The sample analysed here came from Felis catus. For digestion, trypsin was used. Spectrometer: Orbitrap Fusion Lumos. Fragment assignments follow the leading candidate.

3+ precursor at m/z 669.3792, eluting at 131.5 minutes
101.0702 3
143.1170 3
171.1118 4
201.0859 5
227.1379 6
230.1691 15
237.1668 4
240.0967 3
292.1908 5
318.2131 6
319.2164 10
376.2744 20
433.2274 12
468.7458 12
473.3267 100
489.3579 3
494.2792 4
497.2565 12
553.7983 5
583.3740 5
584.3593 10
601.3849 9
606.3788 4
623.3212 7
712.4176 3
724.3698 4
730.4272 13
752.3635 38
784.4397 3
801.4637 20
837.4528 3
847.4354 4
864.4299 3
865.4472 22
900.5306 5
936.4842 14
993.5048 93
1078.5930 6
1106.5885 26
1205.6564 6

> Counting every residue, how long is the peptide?
A total of 14 residues.

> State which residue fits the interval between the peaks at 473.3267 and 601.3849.
A residue mass of 128.0586, that of glutamine (Q), matches the observed gap of 128.0582.

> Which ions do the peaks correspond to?
- 101.07: Imm-Q
- 143.12: internal GL-CO
- 171.11: internal GL
- 201.09: internal AE
- 230.17: intact tag
- 237.17: y2 2+
- 376.27: y1
- 473.33: y2
- 494.28: b2
- 583.37: y3-H2O
- 584.36: y3-NH3
- 601.38: y3
- 623.32: b3
- 712.42: y4-H2O
- 724.37: a4
- 730.43: y4
- 752.36: b4
- 784.44: y5-NH3
- 801.46: y5
- 837.45: a5
- 847.44: b5-H2O
- 865.45: b5
- 900.53: y6
- 936.48: b6
- 993.50: b7
- 1078.59: a8
- 1106.59: b8
- 1205.66: b9

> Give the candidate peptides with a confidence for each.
{"[+229.1629]-TYEEIAGLVAEQPK[+229.1629]": "99%"}

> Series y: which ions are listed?
y1, y2, y3, y4, y5 and y6.